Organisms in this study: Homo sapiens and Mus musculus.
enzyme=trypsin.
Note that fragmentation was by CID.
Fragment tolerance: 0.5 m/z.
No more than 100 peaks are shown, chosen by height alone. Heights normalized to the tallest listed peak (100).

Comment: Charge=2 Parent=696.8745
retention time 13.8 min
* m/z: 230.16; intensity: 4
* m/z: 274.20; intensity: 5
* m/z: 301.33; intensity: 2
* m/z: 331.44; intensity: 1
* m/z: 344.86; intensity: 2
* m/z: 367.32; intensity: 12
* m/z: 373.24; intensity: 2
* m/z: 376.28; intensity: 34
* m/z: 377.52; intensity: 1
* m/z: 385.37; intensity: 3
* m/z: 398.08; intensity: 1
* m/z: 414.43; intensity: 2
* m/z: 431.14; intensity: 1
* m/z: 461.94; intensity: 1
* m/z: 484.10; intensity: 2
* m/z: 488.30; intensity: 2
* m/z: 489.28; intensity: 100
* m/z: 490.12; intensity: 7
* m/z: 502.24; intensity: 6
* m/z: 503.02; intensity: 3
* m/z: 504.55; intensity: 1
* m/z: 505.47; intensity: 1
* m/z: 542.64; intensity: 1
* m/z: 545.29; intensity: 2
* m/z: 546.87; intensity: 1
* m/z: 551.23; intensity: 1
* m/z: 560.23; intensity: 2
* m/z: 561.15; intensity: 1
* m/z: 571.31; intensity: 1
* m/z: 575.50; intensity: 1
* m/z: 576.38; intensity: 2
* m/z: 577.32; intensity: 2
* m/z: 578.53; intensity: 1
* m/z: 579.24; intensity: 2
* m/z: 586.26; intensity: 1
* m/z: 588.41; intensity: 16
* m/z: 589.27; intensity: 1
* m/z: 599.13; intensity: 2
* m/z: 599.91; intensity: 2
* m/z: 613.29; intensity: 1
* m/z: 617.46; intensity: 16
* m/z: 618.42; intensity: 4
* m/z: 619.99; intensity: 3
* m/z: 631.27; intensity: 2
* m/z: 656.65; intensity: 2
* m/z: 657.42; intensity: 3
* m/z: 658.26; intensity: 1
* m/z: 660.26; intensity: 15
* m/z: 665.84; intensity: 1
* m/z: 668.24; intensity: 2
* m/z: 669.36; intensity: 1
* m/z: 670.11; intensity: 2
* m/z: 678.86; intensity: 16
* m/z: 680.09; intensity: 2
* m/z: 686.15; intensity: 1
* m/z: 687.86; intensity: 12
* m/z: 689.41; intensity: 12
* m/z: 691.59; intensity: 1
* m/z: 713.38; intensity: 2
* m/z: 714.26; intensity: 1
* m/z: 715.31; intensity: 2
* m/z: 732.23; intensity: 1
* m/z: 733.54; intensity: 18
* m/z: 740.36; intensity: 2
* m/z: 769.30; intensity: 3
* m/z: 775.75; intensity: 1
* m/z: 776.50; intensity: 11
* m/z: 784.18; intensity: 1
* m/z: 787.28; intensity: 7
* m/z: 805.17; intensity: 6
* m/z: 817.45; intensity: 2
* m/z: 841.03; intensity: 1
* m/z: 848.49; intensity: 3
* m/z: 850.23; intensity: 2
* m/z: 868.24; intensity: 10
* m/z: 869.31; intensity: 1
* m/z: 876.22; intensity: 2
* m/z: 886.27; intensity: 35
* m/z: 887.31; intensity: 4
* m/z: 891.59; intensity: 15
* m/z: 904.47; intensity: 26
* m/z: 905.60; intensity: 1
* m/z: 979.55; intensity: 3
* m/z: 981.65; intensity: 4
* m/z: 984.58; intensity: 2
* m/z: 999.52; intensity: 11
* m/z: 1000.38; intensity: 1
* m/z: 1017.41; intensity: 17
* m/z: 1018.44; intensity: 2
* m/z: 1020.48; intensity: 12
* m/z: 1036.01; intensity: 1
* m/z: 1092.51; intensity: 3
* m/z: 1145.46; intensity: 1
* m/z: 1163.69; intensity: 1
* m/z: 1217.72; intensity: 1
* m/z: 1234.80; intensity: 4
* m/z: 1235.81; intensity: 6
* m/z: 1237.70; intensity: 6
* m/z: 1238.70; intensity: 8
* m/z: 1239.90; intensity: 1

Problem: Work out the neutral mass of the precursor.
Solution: Computed: 1391.734 Da. Method: (m/z − 1.00728) × 2.

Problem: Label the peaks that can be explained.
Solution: 489.28 y2, 886.27 b9-H2O, 376.28 y1, 904.47 b9, 1017.41 b10, 588.41 y3, 617.46 b6, 891.59 y6, 1020.48 y7, 689.41 y4, 687.86 parent-H2O 2+, 776.50 y5, 999.52 b10-H2O, 787.28 b8-H2O, 490.12 y2 13C, 502.24 b5, 805.17 b8, 274.20 b3, 1234.80 y9, 887.31 b9-H2O 13C, 618.42 b6 13C, 373.24 b4, 1018.44 b10 13C, 1000.38 b10-H2O 13C, 589.27 y3 13C, 905.60 b9 13C

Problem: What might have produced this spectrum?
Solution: TGDVEDSTVLK[+229.1629] 99%

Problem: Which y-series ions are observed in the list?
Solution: y1, y2, y3, y4, y5, y6, y7 and y9.

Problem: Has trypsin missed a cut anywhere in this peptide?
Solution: Missed sites: 0.